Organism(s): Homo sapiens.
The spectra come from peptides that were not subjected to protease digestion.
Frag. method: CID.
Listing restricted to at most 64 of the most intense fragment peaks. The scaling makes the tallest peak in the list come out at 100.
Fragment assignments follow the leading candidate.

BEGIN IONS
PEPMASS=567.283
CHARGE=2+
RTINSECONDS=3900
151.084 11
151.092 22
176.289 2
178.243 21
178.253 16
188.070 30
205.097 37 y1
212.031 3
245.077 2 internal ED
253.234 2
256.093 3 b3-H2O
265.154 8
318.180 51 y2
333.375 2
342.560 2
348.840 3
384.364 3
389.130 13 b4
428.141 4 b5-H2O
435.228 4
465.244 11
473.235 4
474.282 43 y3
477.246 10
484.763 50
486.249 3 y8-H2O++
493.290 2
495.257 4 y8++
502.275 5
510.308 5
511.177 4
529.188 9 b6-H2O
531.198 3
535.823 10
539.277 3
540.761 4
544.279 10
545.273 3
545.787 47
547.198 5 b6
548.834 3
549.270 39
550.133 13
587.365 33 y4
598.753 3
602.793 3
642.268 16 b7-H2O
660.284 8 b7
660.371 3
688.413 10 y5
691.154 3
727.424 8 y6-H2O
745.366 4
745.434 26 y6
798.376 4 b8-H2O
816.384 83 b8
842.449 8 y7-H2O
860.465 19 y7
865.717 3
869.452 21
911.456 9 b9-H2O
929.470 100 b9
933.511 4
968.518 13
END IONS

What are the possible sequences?
GSEDGTLRLW
Confidence in the match: secure
Not ruled out: nothing close

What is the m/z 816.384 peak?
Identity of m/z 816.384: b8 - the first 8 residues (GSEDGTLR), charge 1+.

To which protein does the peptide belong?
Serine-threonine kinase receptor-associated protein (STRAP, Q9Y3F4), residues 283 to 292.

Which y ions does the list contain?
y1, y2, y3, y4, y5, y6, y7 and y8.